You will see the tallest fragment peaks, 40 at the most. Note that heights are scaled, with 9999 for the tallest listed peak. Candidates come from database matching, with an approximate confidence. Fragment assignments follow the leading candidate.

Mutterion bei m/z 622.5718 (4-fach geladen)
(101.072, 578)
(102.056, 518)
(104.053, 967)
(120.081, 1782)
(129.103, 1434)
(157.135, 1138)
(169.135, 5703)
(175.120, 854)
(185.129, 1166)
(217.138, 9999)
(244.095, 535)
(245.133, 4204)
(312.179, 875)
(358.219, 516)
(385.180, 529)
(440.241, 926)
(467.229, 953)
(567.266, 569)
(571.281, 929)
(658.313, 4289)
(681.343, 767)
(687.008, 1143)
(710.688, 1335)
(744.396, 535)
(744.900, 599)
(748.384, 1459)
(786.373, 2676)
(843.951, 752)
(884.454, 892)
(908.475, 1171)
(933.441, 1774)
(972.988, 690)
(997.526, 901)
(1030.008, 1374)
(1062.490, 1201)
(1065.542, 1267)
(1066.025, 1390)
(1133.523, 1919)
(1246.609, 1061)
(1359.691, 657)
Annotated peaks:
y1 +R	175.120
y2 +H	312.179
y3 +Q	440.241
y4 +M	571.281
y5 +S	658.313
y6 +Q	786.373
y7 +F	933.441
y7++	467.229
y8 +E	1062.490
y9 +A	1133.523
y9++	567.266
y10 +I	1246.609
y11 +I	1359.691
y12++ +K	744.396
y14++ +AQ	843.951
y15++ +E	908.475
y16++ +E	972.988
y17++ +N	1030.008
y17+++	687.008
y18++ +A	1065.542
y18+++	710.688
y19+++ +L	748.384
b2 +IM	245.133
b3 +L	358.219
y6-NH3++	385.180
a2	217.138
LA-CO internal	157.135
LA internal	185.129
NE internal	244.095
immonium Q	101.072
immonium E	102.056
immonium M	104.053
immonium F	120.081
y12++ 13C	744.900
Rank 1: IMLANEEAQKIIAEFQSMQHR
Assignment confidence: 99%
Chemical formula: C107H175N31O33S2; Monoisotopic mass: 2486.2410 Da; Mass error: +6.9 ppm; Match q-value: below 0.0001; Source protein: Control of competence regulator ComK, YlbF/YmcA (DEACI_2602, A0A8S0WZF5); Protein positions: 34-54; Protein's organism: Acididesulfobacillus acetoxydans

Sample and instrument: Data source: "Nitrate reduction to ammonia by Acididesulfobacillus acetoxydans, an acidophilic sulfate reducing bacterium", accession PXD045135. Origin (species): Acididesulfobacillus acetoxydans. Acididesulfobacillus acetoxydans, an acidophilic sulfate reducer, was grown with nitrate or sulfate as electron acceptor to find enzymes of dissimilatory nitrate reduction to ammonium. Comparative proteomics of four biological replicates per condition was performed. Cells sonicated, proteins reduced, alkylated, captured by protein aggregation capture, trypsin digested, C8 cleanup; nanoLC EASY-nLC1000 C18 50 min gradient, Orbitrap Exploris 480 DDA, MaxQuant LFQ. Recorded for this sample: strain: DSM 29876; material: cells; medium: anoxic basal medium with glycerol and yeast extract; time: mid-exponential phase; treatment: nitrate as electron acceptor (20 mM nitrate). Enzyme: trypsin. These are HCD spectra acquired on Orbitrap Exploris 480.